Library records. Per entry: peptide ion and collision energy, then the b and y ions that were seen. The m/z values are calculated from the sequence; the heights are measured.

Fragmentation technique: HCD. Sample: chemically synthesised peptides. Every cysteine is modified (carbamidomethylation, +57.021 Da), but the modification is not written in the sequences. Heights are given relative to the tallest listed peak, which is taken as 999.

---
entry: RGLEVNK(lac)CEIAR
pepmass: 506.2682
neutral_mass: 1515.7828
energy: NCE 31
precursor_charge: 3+
mz: [488.283, 456.257, 435.246, 359.240, 555.325, 669.368, 246.156, 175.119, 869.484, 327.214, 680.848, 335.188, 180.124, 228.632, 595.795, 278.166, 531.274, 579.782, 1061.541, 848.429]
intensity: [999, 847, 650, 605, 543, 520, 493, 410, 185, 169, 65, 18, 12, 11, 8, 5, 3, 2, 1, 1]
annotation: ["y4", "b4", "b7++", "y3", "b5", "b6", "y2", "y1", "b7", "b3", "y11++", "b6++", "y3++", "b4++", "y9++", "b5++", "y8++", "b9++", "y8", "y6"]

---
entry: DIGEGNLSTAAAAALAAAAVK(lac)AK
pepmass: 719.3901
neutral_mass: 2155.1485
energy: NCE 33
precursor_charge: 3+
mz: [801.483, 730.446, 659.409, 418.266, 588.372, 517.334, 229.118, 914.567, 985.604, 1242.596, 1029.485, 1100.522, 218.150, 699.331, 1056.641, 286.140, 1171.559, 958.448, 147.113, 415.182, 1127.678, 1198.715, 786.363, 1269.753, 887.411, 1370.800, 1457.832, 330.208]
intensity: [999, 994, 665, 544, 482, 402, 394, 382, 224, 204, 184, 171, 162, 151, 140, 121, 118, 114, 112, 96, 58, 49, 37, 27, 25, 22, 21, 15]
annotation: ["y8", "y7", "y6", "y3", "y5", "y4", "b2", "y9", "y10", "b14", "b11", "b12", "y2", "b7", "y11", "b3", "b13", "b10", "y1", "b4", "y12", "y13", "b8", "y14", "b9", "y15", "y16", "y6++"]

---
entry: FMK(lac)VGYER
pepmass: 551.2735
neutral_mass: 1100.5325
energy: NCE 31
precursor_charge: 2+
mz: [823.431, 623.315, 524.246, 479.232, 175.119, 954.471, 412.219, 279.116, 477.739, 304.162, 467.225, 578.301, 312.161, 927.428, 464.218]
intensity: [999, 919, 919, 437, 297, 186, 137, 122, 114, 61, 53, 25, 10, 4, 4]
annotation: ["y6", "y5", "y4", "b3", "y1", "y7", "y6++", "b2", "y7++", "y2", "y3", "b4", "y5++", "b7", "b7++"]

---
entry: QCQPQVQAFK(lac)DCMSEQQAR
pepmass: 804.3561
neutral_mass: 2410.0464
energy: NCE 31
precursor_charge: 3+
mz: [175.119, 718.348, 849.388, 631.316, 374.215, 246.156, 1061.986, 771.837, 869.393, 835.867]
intensity: [999, 831, 502, 303, 291, 206, 178, 95, 77, 57]
annotation: ["y1", "y6", "y7", "y5", "y3", "y2", "y17++", "y12++", "b7", "y13++"]

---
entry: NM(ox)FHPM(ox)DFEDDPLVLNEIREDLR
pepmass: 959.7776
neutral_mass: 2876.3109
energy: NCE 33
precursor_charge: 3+
mz: [288.203, 733.920, 175.119, 262.086, 1166.560, 791.433, 546.213, 987.002, 409.154, 1466.833, 1044.516, 401.233]
intensity: [999, 638, 199, 185, 136, 104, 95, 83, 78, 51, 50, 26]
annotation: ["y2", "y12++", "y1", "b2", "y19++", "y13++", "b4", "y16++", "b3", "y12", "y17++", "y6++"]